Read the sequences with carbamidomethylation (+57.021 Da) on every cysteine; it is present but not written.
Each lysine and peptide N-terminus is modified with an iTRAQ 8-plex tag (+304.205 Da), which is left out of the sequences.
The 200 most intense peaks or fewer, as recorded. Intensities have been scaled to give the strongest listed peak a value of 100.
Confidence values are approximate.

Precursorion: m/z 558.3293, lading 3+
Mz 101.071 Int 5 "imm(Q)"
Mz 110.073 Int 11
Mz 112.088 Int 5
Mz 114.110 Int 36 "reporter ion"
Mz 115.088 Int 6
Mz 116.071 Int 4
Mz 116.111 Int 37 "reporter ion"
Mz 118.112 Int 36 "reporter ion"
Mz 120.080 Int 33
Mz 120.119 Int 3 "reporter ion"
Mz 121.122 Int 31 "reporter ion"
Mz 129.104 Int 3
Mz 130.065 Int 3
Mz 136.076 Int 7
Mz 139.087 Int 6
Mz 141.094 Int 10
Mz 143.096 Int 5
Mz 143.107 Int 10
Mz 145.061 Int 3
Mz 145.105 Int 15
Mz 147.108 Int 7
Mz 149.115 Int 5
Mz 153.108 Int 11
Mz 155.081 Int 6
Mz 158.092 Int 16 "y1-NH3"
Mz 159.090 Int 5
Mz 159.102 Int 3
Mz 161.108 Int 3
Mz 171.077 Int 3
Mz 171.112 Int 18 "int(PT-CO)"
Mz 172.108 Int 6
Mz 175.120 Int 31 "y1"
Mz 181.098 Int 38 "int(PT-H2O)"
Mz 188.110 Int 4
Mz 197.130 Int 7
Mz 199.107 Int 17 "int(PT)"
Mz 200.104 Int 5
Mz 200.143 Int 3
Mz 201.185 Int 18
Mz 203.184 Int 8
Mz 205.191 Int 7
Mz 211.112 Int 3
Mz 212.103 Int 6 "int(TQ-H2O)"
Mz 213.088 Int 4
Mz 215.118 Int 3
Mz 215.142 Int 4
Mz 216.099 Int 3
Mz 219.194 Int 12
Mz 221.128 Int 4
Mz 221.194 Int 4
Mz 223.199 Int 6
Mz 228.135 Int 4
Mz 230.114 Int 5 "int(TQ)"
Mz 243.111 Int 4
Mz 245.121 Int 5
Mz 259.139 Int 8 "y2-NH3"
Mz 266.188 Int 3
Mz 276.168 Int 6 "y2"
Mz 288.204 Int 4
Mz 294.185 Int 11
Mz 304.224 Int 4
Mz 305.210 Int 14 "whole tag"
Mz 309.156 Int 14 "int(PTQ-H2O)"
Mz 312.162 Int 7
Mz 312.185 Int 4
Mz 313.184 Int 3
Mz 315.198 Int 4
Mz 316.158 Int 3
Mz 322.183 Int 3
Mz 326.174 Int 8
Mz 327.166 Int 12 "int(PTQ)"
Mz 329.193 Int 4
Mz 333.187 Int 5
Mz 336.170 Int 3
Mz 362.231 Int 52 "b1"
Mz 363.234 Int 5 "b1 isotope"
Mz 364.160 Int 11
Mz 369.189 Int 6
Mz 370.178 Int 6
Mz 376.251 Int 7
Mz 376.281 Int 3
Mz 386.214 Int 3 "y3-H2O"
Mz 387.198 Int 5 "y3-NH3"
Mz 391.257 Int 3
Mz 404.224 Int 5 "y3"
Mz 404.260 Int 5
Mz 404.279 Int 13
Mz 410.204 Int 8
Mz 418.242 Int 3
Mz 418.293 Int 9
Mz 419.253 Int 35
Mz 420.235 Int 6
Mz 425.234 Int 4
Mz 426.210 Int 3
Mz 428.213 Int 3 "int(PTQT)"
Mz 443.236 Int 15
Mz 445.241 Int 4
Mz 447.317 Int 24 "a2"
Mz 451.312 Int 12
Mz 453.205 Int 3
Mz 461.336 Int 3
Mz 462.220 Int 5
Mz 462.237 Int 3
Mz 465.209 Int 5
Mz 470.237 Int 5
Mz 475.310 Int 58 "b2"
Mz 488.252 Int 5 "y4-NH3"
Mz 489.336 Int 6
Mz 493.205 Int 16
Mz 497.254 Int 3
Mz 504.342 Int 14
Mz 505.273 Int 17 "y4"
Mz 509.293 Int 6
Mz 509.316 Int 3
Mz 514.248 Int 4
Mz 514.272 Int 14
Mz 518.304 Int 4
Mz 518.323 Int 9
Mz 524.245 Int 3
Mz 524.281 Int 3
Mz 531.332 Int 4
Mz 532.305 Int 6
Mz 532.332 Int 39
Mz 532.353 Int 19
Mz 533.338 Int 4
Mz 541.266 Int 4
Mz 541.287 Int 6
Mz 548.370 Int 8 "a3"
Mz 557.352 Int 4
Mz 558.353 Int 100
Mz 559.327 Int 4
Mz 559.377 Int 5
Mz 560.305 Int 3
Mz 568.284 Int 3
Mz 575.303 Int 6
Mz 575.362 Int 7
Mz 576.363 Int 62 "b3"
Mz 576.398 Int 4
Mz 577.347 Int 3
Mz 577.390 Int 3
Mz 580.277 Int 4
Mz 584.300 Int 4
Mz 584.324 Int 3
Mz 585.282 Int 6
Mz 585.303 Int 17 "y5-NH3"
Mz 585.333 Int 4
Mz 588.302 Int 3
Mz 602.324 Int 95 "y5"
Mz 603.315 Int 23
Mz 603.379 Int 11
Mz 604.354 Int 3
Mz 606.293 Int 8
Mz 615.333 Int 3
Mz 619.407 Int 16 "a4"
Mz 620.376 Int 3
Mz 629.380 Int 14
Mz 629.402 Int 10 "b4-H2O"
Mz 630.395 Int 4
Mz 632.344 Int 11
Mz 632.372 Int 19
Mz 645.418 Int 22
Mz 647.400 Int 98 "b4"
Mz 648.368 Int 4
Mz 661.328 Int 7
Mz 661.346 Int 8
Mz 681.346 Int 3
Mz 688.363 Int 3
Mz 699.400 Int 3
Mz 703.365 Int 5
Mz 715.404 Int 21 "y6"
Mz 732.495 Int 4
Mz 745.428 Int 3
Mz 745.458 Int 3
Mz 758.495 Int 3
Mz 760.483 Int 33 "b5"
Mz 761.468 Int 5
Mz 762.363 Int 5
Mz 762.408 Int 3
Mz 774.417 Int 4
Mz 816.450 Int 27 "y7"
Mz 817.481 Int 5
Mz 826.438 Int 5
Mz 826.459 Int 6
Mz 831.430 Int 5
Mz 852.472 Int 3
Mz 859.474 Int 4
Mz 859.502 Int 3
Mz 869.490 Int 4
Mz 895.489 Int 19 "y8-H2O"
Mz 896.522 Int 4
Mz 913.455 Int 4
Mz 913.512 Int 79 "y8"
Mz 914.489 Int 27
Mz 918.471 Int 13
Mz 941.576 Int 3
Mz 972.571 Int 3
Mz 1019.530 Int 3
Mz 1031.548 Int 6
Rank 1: GLTALPTLPTQTR, 99%
Modifications: only the fixed ones
Theoretical neutral mass: 1671.9826 Da
Error: -9.9 ppm
Share of listed intensity explained: 47%
Bond coverage: 12 of 12
Protein match: Glycoprotein IX platelet (GP9, A0ABI7WWX9)
Position in protein: 42-54
Stretches of unproven order: none
Probably co-isolated: NLLLSGAQLEASR (3+), giving 333.187 [y3], 645.418 [b3], 703.365 [y6], 831.430 [y8], 1031.548 [y10]

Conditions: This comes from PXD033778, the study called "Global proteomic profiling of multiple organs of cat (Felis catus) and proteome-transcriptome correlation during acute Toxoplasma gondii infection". Sample source (organism): Felis catus. Sample details: time: 7 days post-infection. The peptides result from digestion with trypsin. Instrument used: TripleTOF 5600.